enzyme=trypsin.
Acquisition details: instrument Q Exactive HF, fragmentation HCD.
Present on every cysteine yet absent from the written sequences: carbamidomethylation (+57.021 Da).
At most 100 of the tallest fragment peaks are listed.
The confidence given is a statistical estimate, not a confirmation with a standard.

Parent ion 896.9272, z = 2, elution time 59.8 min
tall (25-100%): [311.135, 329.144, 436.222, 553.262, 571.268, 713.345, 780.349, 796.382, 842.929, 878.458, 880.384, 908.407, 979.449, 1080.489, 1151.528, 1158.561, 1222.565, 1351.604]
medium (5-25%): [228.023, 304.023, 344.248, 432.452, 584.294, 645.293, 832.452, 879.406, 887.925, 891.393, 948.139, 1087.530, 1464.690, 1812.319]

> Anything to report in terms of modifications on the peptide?
Yes. Mods: oxidation on M17.

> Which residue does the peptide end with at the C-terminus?
K (lysine).

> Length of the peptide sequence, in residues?
A total of 18 residues.

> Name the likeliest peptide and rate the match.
{"EAQLEAATAQGTADAAM[Oxidation]K": "99%"}

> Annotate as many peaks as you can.
b3-H2O = 311.135; b3 = 329.144; y4 = 436.222; b5-H2O = 553.262; b5 = 571.268; b7 = 713.345; y8 = 780.349; b8-H2O = 796.382; y9 = 908.407; y10 = 979.449; y11 = 1080.489; y12-CH4SO = 1087.530; y12 = 1151.528; y13-CH4SO = 1158.561; y13 = 1222.565; y14 = 1351.604; y15 = 1464.690

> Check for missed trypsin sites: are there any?
None present.

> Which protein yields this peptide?
Lpp/OprI family alanine-zipper lipoprotein (JAZ07_04105, A0A9E4K9U5, Candidatus Thiodiazotropha), residues 46 to 63.

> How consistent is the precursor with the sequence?
Theory gives m/z 896.9227; the error is then +5.0 ppm.

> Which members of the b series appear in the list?
b3, b5 and b7.